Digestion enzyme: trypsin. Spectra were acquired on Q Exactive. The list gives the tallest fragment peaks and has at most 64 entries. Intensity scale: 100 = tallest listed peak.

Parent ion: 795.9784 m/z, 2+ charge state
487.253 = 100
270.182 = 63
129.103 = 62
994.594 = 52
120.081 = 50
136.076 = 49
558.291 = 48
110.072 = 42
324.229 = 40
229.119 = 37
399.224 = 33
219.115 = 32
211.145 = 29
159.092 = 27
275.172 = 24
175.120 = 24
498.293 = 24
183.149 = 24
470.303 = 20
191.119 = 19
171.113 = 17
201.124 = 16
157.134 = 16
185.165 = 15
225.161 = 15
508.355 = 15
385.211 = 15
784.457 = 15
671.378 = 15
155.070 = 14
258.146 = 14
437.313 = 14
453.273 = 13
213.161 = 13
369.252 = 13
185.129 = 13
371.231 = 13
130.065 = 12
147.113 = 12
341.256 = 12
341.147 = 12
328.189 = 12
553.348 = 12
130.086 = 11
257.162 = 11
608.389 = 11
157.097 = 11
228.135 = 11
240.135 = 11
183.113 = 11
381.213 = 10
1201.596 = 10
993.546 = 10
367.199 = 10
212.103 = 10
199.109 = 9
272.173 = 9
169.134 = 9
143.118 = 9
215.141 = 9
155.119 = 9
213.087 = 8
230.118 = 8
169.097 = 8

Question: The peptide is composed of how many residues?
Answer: 15 residues.

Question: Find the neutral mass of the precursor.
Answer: The m/z less the proton mass (1.00728), all multiplied by 2, is 1589.942 Da.

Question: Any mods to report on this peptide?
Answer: No, none.

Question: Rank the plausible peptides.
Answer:
* VGLVEVPILIAPDQK [99%]

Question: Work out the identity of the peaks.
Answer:
m/z 147.113: y1 +K
m/z 275.172: y2 +Q
m/z 487.253: y4 +PD
m/z 558.291: y5 +A
m/z 671.378: y6 +I
m/z 784.457: y7 +L
m/z 994.594: y9 +PI
m/z 157.097: b2 +VG
m/z 270.182: b3 +L
m/z 369.252: b4 +V
m/z 498.293: b5 +E
m/z 130.086: y1-NH3
m/z 257.162: y2-H2O
m/z 258.146: y2-NH3
m/z 129.103: a2
m/z 341.256: a4
m/z 324.229: PIL internal
m/z 328.189: VEV internal
m/z 341.147: PDQ internal
m/z 399.224: GLVE internal
m/z 437.313: PILI internal

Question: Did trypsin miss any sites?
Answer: Missed cleavages: none.